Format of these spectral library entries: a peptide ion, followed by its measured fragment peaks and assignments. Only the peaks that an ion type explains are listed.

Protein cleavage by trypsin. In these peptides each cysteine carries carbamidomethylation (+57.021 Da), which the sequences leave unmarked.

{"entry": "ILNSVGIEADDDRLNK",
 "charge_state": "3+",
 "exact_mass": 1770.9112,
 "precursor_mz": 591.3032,
 "peaks": [[1075.491, 1000, "y9"], [199.180, 590, "a2"], [946.457, 512, "y8"], [1771.918, 488, "precursor"], [1431.707, 402, "y13"], [1245.600, 382, "y11"], [1057.497, 341, "y9-H2O"], [227.177, 327, "b2"], [645.363, 302, "y5"], [760.393, 220, "y6"], [875.433, 211, "y7"], [1344.687, 203, "y12"], [764.868, 141, "y14-NH3^2+"], [530.346, 133, "y4"], [1058.466, 125, "y9-NH3"], [1188.580, 104, "y10"], [929.420, 99, "y8-NH3"], [1227.623, 95, "y11-H2O"]]}
Estimated confidence: probable, 90%